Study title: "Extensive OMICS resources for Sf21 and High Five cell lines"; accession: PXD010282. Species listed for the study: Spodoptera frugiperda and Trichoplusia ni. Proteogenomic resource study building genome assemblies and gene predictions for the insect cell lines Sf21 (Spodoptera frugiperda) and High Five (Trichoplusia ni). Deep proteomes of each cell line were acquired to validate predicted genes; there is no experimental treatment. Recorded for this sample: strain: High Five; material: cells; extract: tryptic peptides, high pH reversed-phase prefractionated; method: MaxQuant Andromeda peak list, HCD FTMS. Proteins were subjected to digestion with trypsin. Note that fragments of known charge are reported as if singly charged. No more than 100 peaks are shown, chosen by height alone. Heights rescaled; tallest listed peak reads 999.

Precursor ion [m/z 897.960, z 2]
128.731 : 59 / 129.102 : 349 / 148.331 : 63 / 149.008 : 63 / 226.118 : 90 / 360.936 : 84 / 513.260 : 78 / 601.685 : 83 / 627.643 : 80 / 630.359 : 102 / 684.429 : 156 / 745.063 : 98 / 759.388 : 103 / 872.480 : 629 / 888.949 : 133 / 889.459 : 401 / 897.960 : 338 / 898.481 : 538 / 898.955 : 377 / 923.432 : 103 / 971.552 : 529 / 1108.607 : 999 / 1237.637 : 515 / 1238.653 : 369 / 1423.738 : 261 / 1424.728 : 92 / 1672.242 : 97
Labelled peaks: y5 630.359, y6 +E 759.388, y7 +I 872.480, y8 +V 971.552, y9 +H 1108.607, y10 +E 1237.637, y11 +W 1423.738, b7 923.432, parent-H2O^2+ 888.949, parent-NH3^2+ 889.459, parent^2+ 897.960
Likeliest peptide: ENKWEHVIEVINER
How sure: high
PTMs: none | Theoretical neutral mass: 1793.9060 Da | Bonds covered: 7 of 13 | From protein: type I protein arginine methyltransferase (LOC113504193, A0A7E5WP84) | Residues: 93-106 | Precursor neutral mass: 1793.905 Da | Order taken from the database: E1-K3, V10-R14